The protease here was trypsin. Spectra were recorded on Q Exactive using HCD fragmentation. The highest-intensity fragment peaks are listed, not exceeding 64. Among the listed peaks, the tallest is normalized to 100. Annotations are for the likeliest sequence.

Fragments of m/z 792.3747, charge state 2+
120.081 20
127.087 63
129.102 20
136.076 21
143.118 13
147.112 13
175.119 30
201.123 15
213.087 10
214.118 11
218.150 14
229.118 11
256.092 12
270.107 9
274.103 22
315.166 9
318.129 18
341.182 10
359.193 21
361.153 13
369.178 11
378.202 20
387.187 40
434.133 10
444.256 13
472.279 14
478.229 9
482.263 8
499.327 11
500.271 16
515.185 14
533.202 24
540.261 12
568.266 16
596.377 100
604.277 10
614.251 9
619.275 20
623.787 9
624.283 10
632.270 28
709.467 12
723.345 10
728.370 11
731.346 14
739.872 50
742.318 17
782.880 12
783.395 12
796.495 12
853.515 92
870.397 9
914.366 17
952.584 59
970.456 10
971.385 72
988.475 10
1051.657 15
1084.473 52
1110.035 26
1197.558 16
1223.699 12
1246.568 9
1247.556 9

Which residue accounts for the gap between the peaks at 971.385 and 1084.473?
The match is leucine or isoleucine (L/I): gap 113.088, residue mass 113.084.

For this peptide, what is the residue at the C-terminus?
Arginine [R].

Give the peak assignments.
175.12 (y1 +R) | 540.26 (y4 +YMA) | 742.32 (y6 +SD) | 914.37 (y8 +GN[+0.9840]) | 971.39 (y9 +G) | 1084.47 (y10 +L) | 1197.56 (y11 +I) | 274.10 (b3 +GTD) | 387.19 (b4 +I) | 500.27 (b5 +I) | 256.09 (b3-H2O) | 369.18 (b4-H2O) | 482.26 (b5-H2O) | 359.19 (a4) | 472.28 (a5) | 136.08 (imm. Y)

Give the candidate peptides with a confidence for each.
GTDIILGGN[+0.9840]SDYMAR
Confidence in the match: highly likely
Not ruled out: -